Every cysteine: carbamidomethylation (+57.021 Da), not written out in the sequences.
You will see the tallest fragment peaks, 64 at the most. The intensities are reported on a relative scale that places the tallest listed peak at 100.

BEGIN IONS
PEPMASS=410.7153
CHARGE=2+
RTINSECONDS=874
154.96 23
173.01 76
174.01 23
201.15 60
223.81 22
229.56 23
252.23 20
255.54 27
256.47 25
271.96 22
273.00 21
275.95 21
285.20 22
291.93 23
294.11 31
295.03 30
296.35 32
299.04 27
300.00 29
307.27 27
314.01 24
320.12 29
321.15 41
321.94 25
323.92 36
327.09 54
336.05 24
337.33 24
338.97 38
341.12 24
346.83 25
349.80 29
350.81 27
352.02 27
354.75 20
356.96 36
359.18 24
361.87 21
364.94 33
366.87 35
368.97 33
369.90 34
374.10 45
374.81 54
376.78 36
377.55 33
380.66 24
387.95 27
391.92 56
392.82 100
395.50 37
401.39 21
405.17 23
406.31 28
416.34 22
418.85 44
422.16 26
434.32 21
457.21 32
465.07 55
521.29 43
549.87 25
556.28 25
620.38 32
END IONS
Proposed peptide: AEVVQM[Oxidation]K
Estimated confidence: secure
Modified residues: oxidation on M6
Chemical formula: C34H61N9O12S
Monoisotopic mass: 819.4160 Da
Precursor error: +0.0 ppm
Intensity explained: 14%
Organism: Filifactor alocis
Stretches of unproven order: A1-E2, M6-K7
Peak identities: y2+ at 294.11, y3+ at 422.16, y4+ at 521.29, y5+ at 620.38, b2+ at 201.15, b3+ at 300.00, a2+ at 173.01

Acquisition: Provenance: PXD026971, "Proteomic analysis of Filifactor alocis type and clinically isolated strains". This one is from Filifactor alocis. The study compares the whole proteomes of a Filifactor alocis reference strain and nine clinical oral isolates by label-free quantification, in triplicate cultures per strain. Strains carrying the RTX toxin gene ftxA are compared with strains lacking it. Experimental condition: material: cells; medium: fastidious anaerobe agar; time: 3 days; extract: tryptic digest (PreOmics iST). Digest: trypsin. MS instrument: Orbitrap Fusion | fragmentation: HCD. Fragment tolerance: 0.5 m/z.